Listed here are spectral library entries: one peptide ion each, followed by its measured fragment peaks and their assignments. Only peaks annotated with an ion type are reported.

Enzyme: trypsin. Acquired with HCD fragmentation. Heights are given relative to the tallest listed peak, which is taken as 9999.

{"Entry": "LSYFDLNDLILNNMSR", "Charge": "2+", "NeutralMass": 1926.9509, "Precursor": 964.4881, "mz_array": [173.128, 175.119, 201.125, 346.176, 426.169, 507.237, 621.288, 734.365, 847.452, 960.530, 1189.609, 1302.695, 1417.721], "intensity_array": [2922, 3459, 3562, 4060, 2370, 2512, 3794, 9433, 6923, 3342, 9999, 4101, 6572], "assignment": ["a2", "y1", "b2", "b3-H2O", "internal YFD", "y4", "y5", "y6", "y7", "y8", "y10", "y11", "y12"]}
Match confidence: high

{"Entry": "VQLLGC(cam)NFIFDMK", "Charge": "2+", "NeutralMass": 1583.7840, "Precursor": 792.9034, "mz_array": [200.139, 211.109, 228.134, 242.150, 278.152, 341.219, 393.177, 540.252, 1131.485, 1244.578, 1357.673], "intensity_array": [1255, 2422, 9999, 1385, 1311, 3061, 1549, 2422, 4670, 3266, 3027], "assignment": ["a2", "b2-NH3", "b2", "internal QL", "y2", "b3", "y3", "y4", "y9", "y10", "y11"]}
Match confidence: high